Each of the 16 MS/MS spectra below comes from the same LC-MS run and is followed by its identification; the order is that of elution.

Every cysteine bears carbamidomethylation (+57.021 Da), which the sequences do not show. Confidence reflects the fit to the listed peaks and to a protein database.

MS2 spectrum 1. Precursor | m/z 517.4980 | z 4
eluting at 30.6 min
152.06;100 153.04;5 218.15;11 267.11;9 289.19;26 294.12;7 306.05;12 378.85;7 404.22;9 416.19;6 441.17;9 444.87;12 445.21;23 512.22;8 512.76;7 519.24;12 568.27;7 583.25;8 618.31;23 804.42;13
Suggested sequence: SSHEAAKGQEHTSVVDDAAK
Match confidence: high, 90%
Bonds covered: 9 of 19 | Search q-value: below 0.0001 | Residues whose order the peaks leave open: S1-E4, K7-T12, S13-V14, A19-K20
Assigned peaks:
218.15: y2
267.11: int(HE)
289.19: y3
294.12: b3-H2O
404.22: y4
441.17: b4
512.22: b5
512.76: y10-H2O²⁺
519.24: y5
583.25: b6
618.31: y6
804.42: y8

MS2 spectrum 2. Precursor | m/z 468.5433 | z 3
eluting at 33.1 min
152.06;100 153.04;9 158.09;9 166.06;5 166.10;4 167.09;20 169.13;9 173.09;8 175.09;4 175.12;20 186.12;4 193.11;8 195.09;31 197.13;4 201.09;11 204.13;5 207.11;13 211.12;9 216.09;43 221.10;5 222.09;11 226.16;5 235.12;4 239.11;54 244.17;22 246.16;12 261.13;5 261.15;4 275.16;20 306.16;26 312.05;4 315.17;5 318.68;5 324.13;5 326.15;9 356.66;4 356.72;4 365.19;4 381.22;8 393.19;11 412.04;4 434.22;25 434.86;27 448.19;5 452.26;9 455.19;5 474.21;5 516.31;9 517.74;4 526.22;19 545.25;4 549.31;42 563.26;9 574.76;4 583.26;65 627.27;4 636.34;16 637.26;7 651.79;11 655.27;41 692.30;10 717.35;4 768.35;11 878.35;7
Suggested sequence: THMRADEEGMAR
Match confidence: very high, 99%
Bonds covered: 8 of 11 | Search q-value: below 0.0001 | Residues whose order the peaks leave open: R4-D6, G9-M10
Assigned peaks:
158.09: y1-NH3
175.12: y1
211.12: a2
221.10: b2-H2O
239.11: b2
246.16: y2
356.66: b6²⁺
434.22: y4
434.86: y11³⁺
474.21: int(MRAD)
517.74: y9²⁺
545.25: y5-H2O
563.26: y5
583.26: y10²⁺
651.79: y11²⁺
692.30: y6

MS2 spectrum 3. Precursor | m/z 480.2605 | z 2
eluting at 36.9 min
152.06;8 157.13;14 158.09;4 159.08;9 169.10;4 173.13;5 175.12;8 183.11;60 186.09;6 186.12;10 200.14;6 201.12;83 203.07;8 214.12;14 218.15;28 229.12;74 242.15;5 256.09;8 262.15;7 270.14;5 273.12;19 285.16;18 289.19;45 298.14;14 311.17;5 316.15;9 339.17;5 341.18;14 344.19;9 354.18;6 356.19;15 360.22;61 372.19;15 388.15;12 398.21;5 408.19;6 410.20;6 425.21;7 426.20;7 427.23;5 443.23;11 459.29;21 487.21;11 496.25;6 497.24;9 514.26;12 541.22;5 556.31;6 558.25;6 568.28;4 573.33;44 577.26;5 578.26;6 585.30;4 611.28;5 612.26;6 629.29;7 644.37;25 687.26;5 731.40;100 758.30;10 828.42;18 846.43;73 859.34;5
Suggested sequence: LDSANVAAAK
Match confidence: very high, 99%
Bonds covered: 8 of 9 | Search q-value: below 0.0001 | Residues whose order the peaks leave open: A9-K10
Assigned peaks:
158.09: int(AN-CO)
159.08: int(SA)
186.09: int(AN)
186.12: int(NV-CO)
200.14: y2-H2O
201.12: a2
203.07: int(DS)
214.12: int(NV)
218.15: y2
229.12: b2
242.15: int(VAA)
273.12: int(SAN)
285.16: int(ANV)
289.19: y3
298.14: b3-H2O
316.15: b3
356.19: int(ANVA)
360.22: y4
372.19: int(SANV)
388.15: int(DSAN)
459.29: y5
556.31: y6-NH3
573.33: y6
644.37: y7
731.40: y8
828.42: y9-H2O
846.43: y9

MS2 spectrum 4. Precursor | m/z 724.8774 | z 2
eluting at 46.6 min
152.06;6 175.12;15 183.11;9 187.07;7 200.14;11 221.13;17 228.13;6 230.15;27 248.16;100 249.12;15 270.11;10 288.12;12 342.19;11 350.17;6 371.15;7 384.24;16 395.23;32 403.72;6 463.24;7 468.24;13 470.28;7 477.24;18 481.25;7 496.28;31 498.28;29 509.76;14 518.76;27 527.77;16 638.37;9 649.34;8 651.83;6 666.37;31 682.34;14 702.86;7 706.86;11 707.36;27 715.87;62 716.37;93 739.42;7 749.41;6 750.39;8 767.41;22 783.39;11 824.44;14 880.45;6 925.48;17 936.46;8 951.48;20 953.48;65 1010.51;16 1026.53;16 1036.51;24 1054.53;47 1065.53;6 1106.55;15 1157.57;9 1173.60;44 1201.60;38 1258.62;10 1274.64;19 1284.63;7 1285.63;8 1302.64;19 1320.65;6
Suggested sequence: QVRNPATGETFTK
Match confidence: very high, 99%
Bonds covered: 10 of 12 | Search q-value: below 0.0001 | Residues whose order the peaks leave open: Q1-V2, P5-A6
Assigned peaks:
187.07: int(GE)
200.14: a2
221.13: int(TF-CO)
228.13: b2
230.15: y2-H2O
248.16: y2
249.12: int(TF)
270.11: int(TGE-H2O)
288.12: int(TGE)
350.17: int(TFT)
384.24: b3
395.23: y3
403.72: b8-H2O²⁺
468.24: b9-H2O²⁺
470.28: a4
477.24: b9²⁺
481.25: b4-NH3
496.28: y4
498.28: b4
518.76: b10-H2O²⁺
527.77: b10²⁺
638.37: a6
649.34: b6-NH3
666.37: b6
682.34: y6
715.87: prec-H2O²⁺
716.37: prec-NH3²⁺
739.42: a7
749.41: b7-H2O
750.39: b7-NH3
767.41: b7
783.39: y7
824.44: b8
925.48: a9
936.46: b9-NH3
951.48: y9
953.48: b9
1026.53: a10
1036.51: b10-H2O
1054.53: b10
1065.53: y10
1173.60: a11
1201.60: b11
1274.64: a12
1284.63: b12-H2O
1285.63: b12-H2O M+1
1302.64: b12

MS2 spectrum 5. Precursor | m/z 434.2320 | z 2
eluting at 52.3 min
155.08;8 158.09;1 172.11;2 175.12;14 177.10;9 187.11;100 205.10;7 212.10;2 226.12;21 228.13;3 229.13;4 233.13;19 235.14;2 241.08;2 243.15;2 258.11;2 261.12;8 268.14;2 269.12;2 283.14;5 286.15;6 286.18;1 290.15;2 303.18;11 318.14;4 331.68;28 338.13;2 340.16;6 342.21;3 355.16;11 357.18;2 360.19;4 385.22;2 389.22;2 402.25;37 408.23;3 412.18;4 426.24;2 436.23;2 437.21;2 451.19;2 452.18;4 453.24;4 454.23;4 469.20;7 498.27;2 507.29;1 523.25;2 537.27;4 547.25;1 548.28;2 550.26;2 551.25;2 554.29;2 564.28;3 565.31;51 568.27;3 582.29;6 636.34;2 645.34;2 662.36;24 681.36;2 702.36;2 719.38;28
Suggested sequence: FGPYVQR isolated at M+1
Match confidence: high, 90%
Bonds covered: 6 of 6 | Residues whose order the peaks leave open: none
Assigned peaks:
155.08: int(GP)
158.09: y1-NH3
175.12: y1
177.10: a2
205.10: b2
233.13: int(PY-CO)
261.12: int(PY)
286.15: y2-NH3
303.18: y2
318.14: int(GPY)
331.68: y5²⁺
360.19: y6²⁺
385.22: y3-NH3
402.25: y3
548.28: y4-NH3
564.28: b5
565.31: y4
645.34: y5-NH3
662.36: y5
702.36: y6-NH3
719.38: y6
Probably co-isolated: IGGPQEVPA [z=2] - y2 187.11, b3 228.13, y3 286.18, b5 453.24, b6 582.29, b7 681.36

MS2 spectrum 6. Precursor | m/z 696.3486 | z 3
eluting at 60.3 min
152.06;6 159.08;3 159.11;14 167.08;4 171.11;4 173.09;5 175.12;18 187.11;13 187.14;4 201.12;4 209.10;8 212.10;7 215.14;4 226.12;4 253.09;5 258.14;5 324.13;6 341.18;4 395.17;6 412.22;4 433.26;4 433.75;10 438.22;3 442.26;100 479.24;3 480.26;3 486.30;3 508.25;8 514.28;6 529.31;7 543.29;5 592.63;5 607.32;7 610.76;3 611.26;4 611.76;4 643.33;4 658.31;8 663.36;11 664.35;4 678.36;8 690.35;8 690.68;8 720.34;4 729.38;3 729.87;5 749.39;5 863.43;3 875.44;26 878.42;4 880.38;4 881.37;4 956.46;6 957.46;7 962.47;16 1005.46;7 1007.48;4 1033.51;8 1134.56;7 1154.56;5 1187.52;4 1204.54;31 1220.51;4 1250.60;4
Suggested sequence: FFHDGRLESDPTRPSGIR
Match confidence: high, 90%
Bonds covered: 5 of 17 | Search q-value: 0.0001 | Residues whose order the peaks leave open: F1-R6, L7-E8, S9-D10, P11-R13, P14-I17
Assigned peaks:
175.12: y1
258.14: int(SGI)
433.26: y8-H2O²⁺
433.75: y8-NH3²⁺
442.26: y8²⁺
529.31: y5
543.29: y10²⁺
664.35: y12²⁺
690.35: prec-H2O³⁺
690.68: prec-NH3³⁺
1187.52: b10-NH3
1204.54: b10

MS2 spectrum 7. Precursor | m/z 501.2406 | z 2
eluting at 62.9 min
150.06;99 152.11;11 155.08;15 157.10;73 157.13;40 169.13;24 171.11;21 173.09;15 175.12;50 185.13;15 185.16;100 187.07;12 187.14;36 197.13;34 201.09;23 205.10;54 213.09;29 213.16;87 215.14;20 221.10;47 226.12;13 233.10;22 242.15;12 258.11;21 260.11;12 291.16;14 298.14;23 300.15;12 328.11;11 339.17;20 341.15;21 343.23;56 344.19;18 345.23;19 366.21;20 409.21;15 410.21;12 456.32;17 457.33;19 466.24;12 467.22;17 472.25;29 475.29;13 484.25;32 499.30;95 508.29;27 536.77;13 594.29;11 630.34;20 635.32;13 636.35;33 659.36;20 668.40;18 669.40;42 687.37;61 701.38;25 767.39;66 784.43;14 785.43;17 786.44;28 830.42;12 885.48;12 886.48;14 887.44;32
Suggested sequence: QLNAGPAEAM
Match confidence: high, 90%
Bonds covered: 4 of 9 | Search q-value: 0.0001 | Residues whose order the peaks leave open: Q1-L2, N3-G5, P6-E8
Assigned peaks:
150.06: y1
221.10: y2
242.15: b2
339.17: b3-NH3
409.21: b4-H2O
410.21: b4-NH3
466.24: b5-H2O
467.22: b5-NH3
484.25: b5
635.32: b7-NH3

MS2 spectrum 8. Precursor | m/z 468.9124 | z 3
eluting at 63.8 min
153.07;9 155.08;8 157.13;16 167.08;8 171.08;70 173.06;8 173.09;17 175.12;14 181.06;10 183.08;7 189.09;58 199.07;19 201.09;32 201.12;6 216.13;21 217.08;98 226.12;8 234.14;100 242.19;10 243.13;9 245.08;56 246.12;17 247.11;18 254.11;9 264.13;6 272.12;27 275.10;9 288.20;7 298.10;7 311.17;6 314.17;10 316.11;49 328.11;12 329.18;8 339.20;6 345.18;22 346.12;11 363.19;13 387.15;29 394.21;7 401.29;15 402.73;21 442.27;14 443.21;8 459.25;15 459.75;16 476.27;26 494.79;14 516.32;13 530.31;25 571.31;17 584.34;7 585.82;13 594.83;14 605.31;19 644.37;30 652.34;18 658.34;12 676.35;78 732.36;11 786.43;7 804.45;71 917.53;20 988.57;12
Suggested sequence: TDEAAIKAELESK
Match confidence: very high, 99%
Bonds covered: 11 of 12 | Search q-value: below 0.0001 | Residues whose order the peaks leave open: S12-K13
Assigned peaks:
173.09: y3-H2O²⁺
183.08: int(EA-H2O)
189.09: a2
199.07: b2-H2O
201.09: int(EA)
216.13: y2-H2O
217.08: b2
234.14: y2
242.19: int(IK)
243.13: int(EL)
245.08: int(DE)
254.11: int(EAA-H2O)
272.12: int(EAA)
298.10: int(DEA-H2O)
311.17: int(KAE-H2O)
314.17: int(AEL)
316.11: int(DEA)
328.11: b3-H2O
329.18: int(KAE)
345.18: y3-H2O
346.12: b3
363.19: y3
387.15: int(DEAA)
394.21: y7-NH3²⁺
402.73: y7²⁺
442.27: int(IKAE)
443.21: int(AELE)
476.27: y4
494.79: y9²⁺
530.31: y10²⁺
585.82: y11-H2O²⁺
594.83: y11²⁺
605.31: y5
652.34: y12²⁺
658.34: y6-H2O
676.35: y6
786.43: y7-H2O
804.45: y7
917.53: y8
988.57: y9

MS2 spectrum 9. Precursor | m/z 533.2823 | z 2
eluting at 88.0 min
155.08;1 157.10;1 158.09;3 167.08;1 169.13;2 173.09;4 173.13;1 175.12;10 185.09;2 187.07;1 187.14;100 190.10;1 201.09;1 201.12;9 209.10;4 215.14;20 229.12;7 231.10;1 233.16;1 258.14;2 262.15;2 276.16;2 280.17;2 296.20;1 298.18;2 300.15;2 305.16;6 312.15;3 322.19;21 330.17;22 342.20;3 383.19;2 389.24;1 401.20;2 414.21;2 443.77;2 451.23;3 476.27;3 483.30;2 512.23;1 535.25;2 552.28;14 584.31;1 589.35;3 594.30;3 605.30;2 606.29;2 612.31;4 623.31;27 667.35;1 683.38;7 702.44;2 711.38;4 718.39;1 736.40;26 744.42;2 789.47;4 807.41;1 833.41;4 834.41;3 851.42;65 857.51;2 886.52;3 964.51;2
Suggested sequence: TLDLATEFR
Match confidence: very high, 99%
Bonds covered: 8 of 8 | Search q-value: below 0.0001 | Residues whose order the peaks leave open: none
Assigned peaks:
155.08: int(AT-H2O)
158.09: y1-NH3
173.09: int(AT)
175.12: y1
187.14: a2
201.12: int(LD-CO)
215.14: b2
229.12: int(LD)
231.10: int(TE)
300.15: int(DLA)
305.16: y2-NH3
322.19: y2
330.17: b3
401.20: int(DLAT)
451.23: y3
535.25: y4-NH3
552.28: y4
605.30: y5-H2O
606.29: y5-NH3
623.31: y5
718.39: y6-H2O
736.40: y6
833.41: y7-H2O
851.42: y7
964.51: y8
Probably co-isolated: AEGRPTVPSLLSLEK [z=3] - b2 201.09, y2 276.16, y3 389.24, b4 414.21, y4 476.27, y5 589.35, b6 612.31, y6 702.44, b7 711.38, y7 789.47, y8 886.52

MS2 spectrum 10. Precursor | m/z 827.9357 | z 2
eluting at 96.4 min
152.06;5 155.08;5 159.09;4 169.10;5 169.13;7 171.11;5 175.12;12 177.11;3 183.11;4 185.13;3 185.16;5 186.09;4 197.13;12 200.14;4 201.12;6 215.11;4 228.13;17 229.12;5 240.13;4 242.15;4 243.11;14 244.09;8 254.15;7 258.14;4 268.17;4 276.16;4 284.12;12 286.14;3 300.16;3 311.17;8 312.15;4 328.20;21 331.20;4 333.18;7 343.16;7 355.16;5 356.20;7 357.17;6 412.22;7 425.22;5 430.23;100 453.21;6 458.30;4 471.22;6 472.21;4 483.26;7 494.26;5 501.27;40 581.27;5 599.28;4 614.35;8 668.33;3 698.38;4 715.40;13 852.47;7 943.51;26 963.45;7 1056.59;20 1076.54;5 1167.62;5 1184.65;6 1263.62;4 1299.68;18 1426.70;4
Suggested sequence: GAGGLDQLDLTIAPGEK
Match confidence: very high, 99%
Bonds covered: 12 of 16 | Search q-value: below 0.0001 | Residues whose order the peaks leave open: G1-G3, D9-L10, E16-K17
Assigned peaks:
155.08: int(PG)
169.10: int(AP)
171.11: int(GL)
185.13: int(IA)
186.09: b3
201.12: int(LD-CO)
215.11: a4
228.13: int(GGL)
229.12: int(LD)
242.15: int(QL)
243.11: b4
244.09: int(DQ)
258.14: y2-H2O
276.16: y2
284.12: int(PGE)
286.14: int(GLD)
328.20: a5
333.18: y3
343.16: int(GGLD)
355.16: int(APGE)
356.20: b5
357.17: int(LDQ)
412.22: y4-H2O
430.23: y4
453.21: b6-H2O
471.22: b6
483.26: y5-H2O
501.27: y5
581.27: b7-H2O
599.28: b7
614.35: y6
715.40: y7
943.51: y9
1056.59: y10
1167.62: y11-NH3
1184.65: y11
1299.68: y12

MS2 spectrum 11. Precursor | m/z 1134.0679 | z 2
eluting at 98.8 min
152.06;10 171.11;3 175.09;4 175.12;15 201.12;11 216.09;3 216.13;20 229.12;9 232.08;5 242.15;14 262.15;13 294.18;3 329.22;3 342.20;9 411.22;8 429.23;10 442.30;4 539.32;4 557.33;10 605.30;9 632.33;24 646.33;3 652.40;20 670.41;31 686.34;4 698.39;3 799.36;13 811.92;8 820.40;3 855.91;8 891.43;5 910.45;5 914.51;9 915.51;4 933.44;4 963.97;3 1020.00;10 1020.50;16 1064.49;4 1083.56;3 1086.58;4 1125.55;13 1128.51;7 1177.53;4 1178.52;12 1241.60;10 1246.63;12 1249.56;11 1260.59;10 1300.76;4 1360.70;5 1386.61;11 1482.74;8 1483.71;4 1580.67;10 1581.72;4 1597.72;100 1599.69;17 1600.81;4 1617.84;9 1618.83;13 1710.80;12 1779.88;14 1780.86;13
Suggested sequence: LDLSKLPNHANMWDQIESR
Match confidence: very high, 99%
Bonds covered: 13 of 18 | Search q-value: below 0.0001 | Residues whose order the peaks leave open: L1-D2, P7-N8, W13-D14, Q15-E17
Assigned peaks:
175.12: y1
201.12: a2
216.13: int(SK)
229.12: b2
242.15: int(QI)
262.15: y2
329.22: int(LSK)
342.20: b3
411.22: b4-H2O
429.23: b4
442.30: int(LSKL)
539.32: b5-H2O
557.33: b5
632.33: y5
652.40: b6-H2O
670.41: b6
799.36: y13²⁺
855.91: y14²⁺
933.44: y7
1020.00: y17²⁺
1020.50: y17²⁺ M+1
1064.49: y8
1125.55: prec-NH3²⁺
1178.52: y9
1249.56: y10
1386.61: y11
1580.67: y13-NH3
1597.72: y13
1710.80: y14

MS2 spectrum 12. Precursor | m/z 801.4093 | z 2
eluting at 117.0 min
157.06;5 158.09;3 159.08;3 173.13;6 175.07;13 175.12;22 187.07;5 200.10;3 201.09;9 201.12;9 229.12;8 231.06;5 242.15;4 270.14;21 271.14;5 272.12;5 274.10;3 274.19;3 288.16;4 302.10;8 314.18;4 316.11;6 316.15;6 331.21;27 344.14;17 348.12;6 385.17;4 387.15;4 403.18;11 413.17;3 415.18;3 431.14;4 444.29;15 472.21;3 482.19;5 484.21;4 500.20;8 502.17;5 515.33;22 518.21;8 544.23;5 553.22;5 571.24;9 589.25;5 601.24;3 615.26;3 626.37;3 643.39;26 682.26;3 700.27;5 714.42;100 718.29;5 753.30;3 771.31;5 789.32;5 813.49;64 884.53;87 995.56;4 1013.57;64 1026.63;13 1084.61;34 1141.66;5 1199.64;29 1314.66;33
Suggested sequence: SSLDDAEAVAQALGVR
Match confidence: very high, 99%
Bonds covered: 14 of 15 | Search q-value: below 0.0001 | Residues whose order the peaks leave open: none
Assigned peaks:
157.06: b2-H2O
158.09: y1-NH3
159.08: int(DA-CO)
173.13: int(SL-CO)
175.07: b2
175.12: y1
187.07: int(DA)
200.10: int(AQ)
201.09: int(AE)
201.12: int(SL)
229.12: int(LD)
231.06: int(DD)
242.15: int(AVA)
270.14: b3-H2O
272.12: int(AEA)
274.19: y2
288.16: b3
302.10: int(DDA)
314.18: y3-NH3
316.11: int(DAE)
316.15: int(SLD)
331.21: y3
344.14: int(LDD)
385.17: b4-H2O
387.15: int(DAEA)
403.18: b4
415.18: int(LDDA)
431.14: int(DDAE)
444.29: y4
500.20: b5-H2O
515.33: y5
518.21: b5
571.24: b6-H2O
589.25: b6
626.37: y6-NH3
643.39: y6
700.27: b7-H2O
714.42: y7
718.29: b7
771.31: b8-H2O
789.32: b8
813.49: y8
884.53: y9
995.56: y10-H2O
1013.57: y10
1084.61: y11
1199.64: y12
1314.66: y13

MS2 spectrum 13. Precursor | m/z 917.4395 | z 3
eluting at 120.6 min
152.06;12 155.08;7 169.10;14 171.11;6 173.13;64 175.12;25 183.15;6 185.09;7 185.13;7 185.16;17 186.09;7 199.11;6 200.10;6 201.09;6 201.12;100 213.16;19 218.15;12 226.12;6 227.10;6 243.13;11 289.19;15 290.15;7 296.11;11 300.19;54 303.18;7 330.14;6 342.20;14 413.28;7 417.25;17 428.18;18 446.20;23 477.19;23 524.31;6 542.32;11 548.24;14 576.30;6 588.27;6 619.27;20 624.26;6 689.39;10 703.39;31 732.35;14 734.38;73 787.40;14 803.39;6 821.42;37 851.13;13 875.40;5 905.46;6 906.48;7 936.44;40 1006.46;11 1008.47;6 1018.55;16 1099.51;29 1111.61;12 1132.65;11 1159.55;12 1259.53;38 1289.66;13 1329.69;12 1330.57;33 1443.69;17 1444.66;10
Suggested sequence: TVVIEFPSYEAALACYDSPGYQAAK
Match confidence: very high, 99%
Bonds covered: 14 of 24 | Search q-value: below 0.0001 | Residues whose order the peaks leave open: T1-V2, P7-L13, P19-Y21, A24-K25
Assigned peaks:
155.08: int(PG)
173.13: a2
185.09: int(PS)
185.13: int(AL)
185.16: int(VI-CO)
200.10: int(QA)
201.09: int(EA)
201.12: b2
213.16: int(VI)
218.15: y2
243.13: int(IE)
289.19: y3
300.19: b3
342.20: int(VIE)
413.28: b4
417.25: y4
446.20: int(PGYQ)
524.31: b5-H2O
542.32: b5
548.24: int(PSYEA)
619.27: int(PSYEAA)
689.39: b6
734.38: y7
821.42: y8
936.44: y9
1099.51: y10
1259.53: y11
1330.57: y12

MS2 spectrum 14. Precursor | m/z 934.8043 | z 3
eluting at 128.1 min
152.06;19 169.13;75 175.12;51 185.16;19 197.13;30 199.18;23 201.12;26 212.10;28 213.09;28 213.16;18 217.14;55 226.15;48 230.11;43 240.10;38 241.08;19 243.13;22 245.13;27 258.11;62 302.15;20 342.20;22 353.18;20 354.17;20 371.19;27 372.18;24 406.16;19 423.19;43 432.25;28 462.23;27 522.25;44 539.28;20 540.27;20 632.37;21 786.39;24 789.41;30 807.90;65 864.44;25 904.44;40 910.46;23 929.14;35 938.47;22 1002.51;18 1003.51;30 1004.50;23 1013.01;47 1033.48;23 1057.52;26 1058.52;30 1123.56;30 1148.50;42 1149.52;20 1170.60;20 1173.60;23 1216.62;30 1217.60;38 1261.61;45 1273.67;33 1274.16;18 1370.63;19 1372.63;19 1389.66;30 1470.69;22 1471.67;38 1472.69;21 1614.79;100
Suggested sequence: QEISVIEEFLPKQLDEDEVESAVR
Match confidence: very high, 99%
Bonds covered: 13 of 23 | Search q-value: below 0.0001 | Residues whose order the peaks leave open: Q1-E2, S4-V5, I6-E7, E8-F9, P11-K12, Q13-L14, E18-E20, S21-V23
Assigned peaks:
175.12: y1
185.16: int(VI-CO)
201.12: int(IS)
213.16: int(VI)
226.15: int(PK)
230.11: a2
240.10: b2-H2O
241.08: b2-NH3
243.13: int(EI)
258.11: b2
342.20: int(VIE)
353.18: b3-H2O
354.17: b3-NH3
371.19: b3
372.18: int(IEE)
406.16: int(EEF)
432.25: y4
539.28: b5-H2O
540.27: b5-NH3
789.41: y7
807.90: y14²⁺
864.44: y15²⁺
904.44: y8
910.46: b8-H2O
929.14: prec-NH3³⁺
1002.51: y17²⁺
1033.48: y9
1057.52: b9-H2O
1058.52: b9-H2O M+1
1123.56: y19²⁺
1148.50: y10
1170.60: b10-H2O
1216.62: y21²⁺
1372.63: y12-NH3
1389.66: y12
1614.79: y14

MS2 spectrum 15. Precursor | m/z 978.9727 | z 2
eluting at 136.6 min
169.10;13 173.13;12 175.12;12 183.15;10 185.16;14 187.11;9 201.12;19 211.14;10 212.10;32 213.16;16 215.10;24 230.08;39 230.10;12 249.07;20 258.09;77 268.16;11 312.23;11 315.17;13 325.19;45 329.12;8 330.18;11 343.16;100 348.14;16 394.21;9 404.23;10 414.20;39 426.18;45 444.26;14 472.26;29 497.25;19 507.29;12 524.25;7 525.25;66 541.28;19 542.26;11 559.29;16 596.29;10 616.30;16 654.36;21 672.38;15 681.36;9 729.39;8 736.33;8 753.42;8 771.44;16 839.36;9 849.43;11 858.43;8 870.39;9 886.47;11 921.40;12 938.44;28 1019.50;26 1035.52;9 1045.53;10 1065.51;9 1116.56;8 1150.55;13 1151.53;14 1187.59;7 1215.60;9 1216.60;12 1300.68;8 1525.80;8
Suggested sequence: NDLAPCPAVPNLFSIVDD
Match confidence: high, 90%
Bonds covered: 7 of 17 | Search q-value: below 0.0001 | Residues whose order the peaks leave open: N1-D2, P5-A8, P10-I15
Assigned peaks:
230.08: b2
249.07: y2
268.16: int(PAV)
315.17: a3
325.19: int(PNL)
343.16: b3
348.14: y3
414.20: b4
426.18: int(APCP)
472.26: int(PNLF)
525.25: int(PCPAV)
559.29: int(PNLFS)
839.36: b8
921.40: b9-NH3
938.44: b9
1019.50: y9

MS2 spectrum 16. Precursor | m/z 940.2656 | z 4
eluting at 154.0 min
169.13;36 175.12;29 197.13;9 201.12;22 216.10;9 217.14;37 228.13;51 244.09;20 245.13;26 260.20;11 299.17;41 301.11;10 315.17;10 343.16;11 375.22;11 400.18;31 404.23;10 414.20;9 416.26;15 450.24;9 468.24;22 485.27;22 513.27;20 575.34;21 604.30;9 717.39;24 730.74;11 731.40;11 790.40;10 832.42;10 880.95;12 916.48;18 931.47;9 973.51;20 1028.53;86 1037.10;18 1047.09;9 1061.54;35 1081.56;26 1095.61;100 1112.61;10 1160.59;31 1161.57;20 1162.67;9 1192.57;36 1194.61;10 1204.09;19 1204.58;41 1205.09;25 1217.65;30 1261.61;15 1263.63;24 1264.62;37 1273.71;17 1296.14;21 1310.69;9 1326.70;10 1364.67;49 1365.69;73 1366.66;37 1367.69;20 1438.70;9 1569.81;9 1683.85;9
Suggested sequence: IMASGPVTAALSLLNEPPLSILDKANLPVDLAEGTAR
Match confidence: high, 90%
Bonds covered: 12 of 36 | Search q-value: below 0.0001 | Residues whose order the peaks leave open: I1-M2, A3-L13, L14-E16, P18-L22, D23-K24, A25-L27, P28-V29, A32-E33, G34-A36
Assigned peaks:
175.12: y1
216.10: int(ASG)
217.14: a2
245.13: b2
299.17: int(ANL)
315.17: int(DKA)
404.23: y4
604.30: y6
717.39: y7
730.74: y21³⁺
832.42: y8
1028.53: y10
1047.09: y20²⁺
1081.56: b12-H2O
1095.61: y21²⁺
1273.71: y24²⁺
1326.70: y13
1569.81: y15
Probably co-isolated: VADNITAMSDGNLTVDLK [z=2] - y2 260.20, y3 375.22, b4 400.18, b5 513.27, y5 575.34, y12 1263.63, y13 1364.67

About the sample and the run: Species in the dataset: Alteromonas macleodii and Ruegeria pomeroyi DSS-3. Sample conditions: strain: DSS-3; material: cells; medium: glucose + acetate. The proteins underwent trypsin digestion. The instrument used was Orbitrap Fusion.